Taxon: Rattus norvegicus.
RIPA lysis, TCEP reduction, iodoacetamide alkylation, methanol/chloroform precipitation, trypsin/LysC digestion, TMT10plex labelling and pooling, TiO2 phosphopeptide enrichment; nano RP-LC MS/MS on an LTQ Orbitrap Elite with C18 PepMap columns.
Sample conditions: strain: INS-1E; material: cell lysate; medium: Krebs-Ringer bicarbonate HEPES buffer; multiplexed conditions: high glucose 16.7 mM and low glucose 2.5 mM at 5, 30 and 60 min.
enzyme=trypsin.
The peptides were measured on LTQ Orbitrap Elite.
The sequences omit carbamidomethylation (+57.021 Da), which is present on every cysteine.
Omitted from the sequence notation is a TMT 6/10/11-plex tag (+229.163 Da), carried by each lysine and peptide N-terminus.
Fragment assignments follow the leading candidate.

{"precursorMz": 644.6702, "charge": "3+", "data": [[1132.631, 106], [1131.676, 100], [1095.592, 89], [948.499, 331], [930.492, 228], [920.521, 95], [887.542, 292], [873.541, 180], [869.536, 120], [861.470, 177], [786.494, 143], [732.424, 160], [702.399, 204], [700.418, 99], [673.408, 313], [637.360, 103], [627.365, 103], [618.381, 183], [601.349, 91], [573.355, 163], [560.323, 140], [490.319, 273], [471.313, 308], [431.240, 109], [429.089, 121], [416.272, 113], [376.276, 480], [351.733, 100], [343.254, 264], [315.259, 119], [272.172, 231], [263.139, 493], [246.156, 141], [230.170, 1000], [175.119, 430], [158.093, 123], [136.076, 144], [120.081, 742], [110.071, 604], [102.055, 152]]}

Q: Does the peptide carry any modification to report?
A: Yes (oxidation on M10).

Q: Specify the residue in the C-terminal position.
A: It is lysine (K).

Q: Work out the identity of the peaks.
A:
* 376.276 = y_1+ +K
* 490.319 = y_2+ +N
* 637.360 = y_3+ +M[Oxidation]
* 343.254 = b_1+ +I
* 471.313 = b_2+ +Q
* 618.381 = b_3+ +F
* 732.424 = b_4+ +N
* 861.470 = b_5+ +E
* 948.499 = b_6+ +S
* 573.355 = y_3-CH4SO+
* 702.399 = y_4-CH4SO+
* 930.492 = b_6-H2O+
* 315.259 = a_1+
* 102.055 = immonium E
* 120.081 = immonium F
* 230.170 = whole tag

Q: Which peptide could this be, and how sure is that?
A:
  IQFNESFAEM[Oxidation]NK | almost certain

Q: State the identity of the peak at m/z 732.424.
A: For m/z 732.424, the assignment is b_4+: the first 4 residues (IQFN), charge 1+.

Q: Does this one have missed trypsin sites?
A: No missed cleavages.